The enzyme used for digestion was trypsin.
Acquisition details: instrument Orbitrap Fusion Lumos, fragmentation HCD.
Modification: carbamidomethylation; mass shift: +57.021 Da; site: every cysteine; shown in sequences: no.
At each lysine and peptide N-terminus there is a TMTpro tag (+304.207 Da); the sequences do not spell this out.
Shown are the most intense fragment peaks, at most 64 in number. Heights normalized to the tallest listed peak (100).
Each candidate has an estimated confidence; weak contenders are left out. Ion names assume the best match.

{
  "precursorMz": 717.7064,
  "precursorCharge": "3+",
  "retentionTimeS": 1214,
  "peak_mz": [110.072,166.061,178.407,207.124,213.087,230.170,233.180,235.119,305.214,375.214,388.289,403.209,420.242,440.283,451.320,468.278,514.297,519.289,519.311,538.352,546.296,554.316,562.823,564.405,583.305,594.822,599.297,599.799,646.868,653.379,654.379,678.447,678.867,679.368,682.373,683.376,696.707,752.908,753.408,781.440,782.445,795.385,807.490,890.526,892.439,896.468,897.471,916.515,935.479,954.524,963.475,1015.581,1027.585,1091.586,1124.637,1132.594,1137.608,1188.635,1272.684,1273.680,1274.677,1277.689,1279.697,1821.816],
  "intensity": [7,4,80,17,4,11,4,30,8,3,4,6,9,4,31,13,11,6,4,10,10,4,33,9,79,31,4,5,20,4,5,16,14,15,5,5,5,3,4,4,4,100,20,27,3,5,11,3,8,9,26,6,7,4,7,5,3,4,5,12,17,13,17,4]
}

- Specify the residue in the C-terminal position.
  Lysine, i.e. K.

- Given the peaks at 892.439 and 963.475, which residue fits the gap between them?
  Measured gap 71.036 versus residue mass 71.037: a match to alanine (A).

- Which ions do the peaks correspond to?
  451.320 [y1]; 564.405 [y2]; 678.447 [y3]; 807.490 [y4]; 954.524 [y5]; 1091.586 [y6]; 546.296 [y6^2]; 1188.635 [y7]; 594.822 [y7^2]; 678.867 [y9^2]; 468.278 [b1]; 583.305 [b2]; 795.385 [b4]; 892.439 [b5]; 963.475 [b6]; 599.297 [b8^2]; 890.526 [y5-CH4SO]; 1027.585 [y6-CH4SO]; 514.297 [y6-CH4SO^2]; 1124.637 [y7-CH4SO]; 562.823 [y7-CH4SO^2]; 646.868 [y9-CH4SO^2]; 440.283 [a1]; 935.479 [a6]; 207.124 [internal PH-CO]; 213.087 [internal DP]; 235.119 [internal PH]; 403.209 [internal PAPH]; 110.072 [imm(H)]; 305.214 [intact tag]; 599.799 [b8^2 isotope]; 679.368 [y9^2 isotope]

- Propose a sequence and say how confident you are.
  YDPDPAPHM[Oxidation]ENLK
Conf.: 99%

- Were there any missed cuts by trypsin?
  Zero missed sites.

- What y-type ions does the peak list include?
  y1, y2, y3, y4, y5, y6, y7 and y9.

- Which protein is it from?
  Kinetochore-associated protein NSL1 homolog (NSL1, Q96IY1), residues 162 to 174.

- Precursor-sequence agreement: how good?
  The calculated m/z is 717.7061, so the error is +0.5 ppm.